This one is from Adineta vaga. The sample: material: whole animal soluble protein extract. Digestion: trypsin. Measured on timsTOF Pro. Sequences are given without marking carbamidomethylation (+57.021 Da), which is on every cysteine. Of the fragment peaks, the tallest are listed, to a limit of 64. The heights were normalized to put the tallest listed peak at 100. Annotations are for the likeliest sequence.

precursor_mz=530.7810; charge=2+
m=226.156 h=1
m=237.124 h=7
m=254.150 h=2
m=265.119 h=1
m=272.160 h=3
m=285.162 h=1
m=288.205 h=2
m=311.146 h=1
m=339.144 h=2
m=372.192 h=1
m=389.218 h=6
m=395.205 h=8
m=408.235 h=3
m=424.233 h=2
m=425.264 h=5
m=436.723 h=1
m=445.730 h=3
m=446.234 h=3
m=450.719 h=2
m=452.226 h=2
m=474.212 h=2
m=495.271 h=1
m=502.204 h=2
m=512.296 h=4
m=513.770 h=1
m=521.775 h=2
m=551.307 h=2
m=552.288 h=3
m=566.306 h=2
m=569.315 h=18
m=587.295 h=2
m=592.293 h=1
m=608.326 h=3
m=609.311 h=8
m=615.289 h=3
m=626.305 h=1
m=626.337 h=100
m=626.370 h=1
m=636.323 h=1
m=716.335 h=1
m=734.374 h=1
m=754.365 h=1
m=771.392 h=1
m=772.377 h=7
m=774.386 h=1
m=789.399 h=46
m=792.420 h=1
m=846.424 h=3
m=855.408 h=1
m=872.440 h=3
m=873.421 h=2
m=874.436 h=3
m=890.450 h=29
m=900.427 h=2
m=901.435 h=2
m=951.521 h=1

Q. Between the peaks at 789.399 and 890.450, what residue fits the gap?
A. The spacing comes out at 101.051. That corresponds to threonine (T), residue mass 101.048.

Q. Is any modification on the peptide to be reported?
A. Modifications to report: none.

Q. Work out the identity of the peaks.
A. 237.12 -> int(TY-CO), 254.15 -> b3-H2O, 265.12 -> int(TY), 272.16 -> b3, 285.16 -> y5++, 288.21 -> y2, 339.14 -> int(GGSH), 395.21 -> y7++, 408.24 -> y3-NH3, 425.26 -> y3, 436.72 -> y8-H2O++, 445.73 -> y8++, 446.23 -> y8++ iso1, 495.27 -> y4-NH3, 512.30 -> y4, 521.78 -> prec-H2O++, 551.31 -> y5-H2O, 552.29 -> y5-NH3, 569.32 -> y5, 608.33 -> y6-H2O, 609.31 -> y6-NH3, 626.34 -> y6, 771.39 -> y7-H2O, 772.38 -> y7-NH3, 789.40 -> y7, 872.44 -> y8-H2O, 873.42 -> y8-NH3, 890.45 -> y8

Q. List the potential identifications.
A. GLTYGGSHIR
How sure: 0.99

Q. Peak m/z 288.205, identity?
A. The ion y2 accounts for m/z 288.205: the last 2 residues (IR), charge 1+.

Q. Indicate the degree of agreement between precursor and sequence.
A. Theory gives m/z 530.7803; the error is then +1.2 ppm.

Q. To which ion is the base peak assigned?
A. m/z 626.337 represents y6, namely the last 6 residues (GGSHIR), charge 1+.

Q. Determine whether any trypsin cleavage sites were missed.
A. Missed sites: 0.